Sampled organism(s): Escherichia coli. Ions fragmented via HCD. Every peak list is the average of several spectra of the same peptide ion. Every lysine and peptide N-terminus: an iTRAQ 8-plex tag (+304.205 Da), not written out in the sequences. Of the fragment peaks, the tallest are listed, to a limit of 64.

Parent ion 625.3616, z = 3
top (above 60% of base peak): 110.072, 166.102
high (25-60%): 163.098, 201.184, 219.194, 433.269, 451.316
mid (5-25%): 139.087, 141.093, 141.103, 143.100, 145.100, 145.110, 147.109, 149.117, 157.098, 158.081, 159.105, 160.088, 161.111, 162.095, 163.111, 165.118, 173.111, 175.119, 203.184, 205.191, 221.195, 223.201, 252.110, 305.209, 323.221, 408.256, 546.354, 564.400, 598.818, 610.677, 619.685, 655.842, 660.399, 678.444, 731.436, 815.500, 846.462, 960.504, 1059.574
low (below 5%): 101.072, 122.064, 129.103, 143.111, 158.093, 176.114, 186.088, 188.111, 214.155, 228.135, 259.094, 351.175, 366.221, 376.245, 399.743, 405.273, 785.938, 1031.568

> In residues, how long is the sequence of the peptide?
11 amino acid residues.

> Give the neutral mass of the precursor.
1873.063 Da, the result of (m/z minus 1.00728) times 3.

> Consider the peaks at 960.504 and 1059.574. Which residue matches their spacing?
Gap: 99.070 | Match: valine (V) | Residue mass: 99.068

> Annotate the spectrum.
101.07 is immonium Q; 110.07 is immonium H; 305.21 is whole tag; 351.18 is internal NVH; 399.74 is y4-NH3 2+; 405.27 is a1; 408.26 is y4 2+; 433.27 is b1; 451.32 is y1; 546.35 is b2; 564.40 is y2; 598.82 is b8 2+; 619.69 is precursor-NH3 3+; 655.84 is b9 2+; 660.40 is b3; 678.44 is y3; 731.44 is b4; 815.50 is y4; 846.46 is b5; 960.50 is b6; 1031.57 is a7; 1059.57 is b7

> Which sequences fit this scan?
QINADNVHNLK
Chance of being right: 99%

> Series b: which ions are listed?
b1, b2, b3, b4, b5, b6, b7, b8 and b9.

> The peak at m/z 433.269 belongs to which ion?
m/z 433.269 is labelled b1, which refers to the first residue (Q), charge 1+.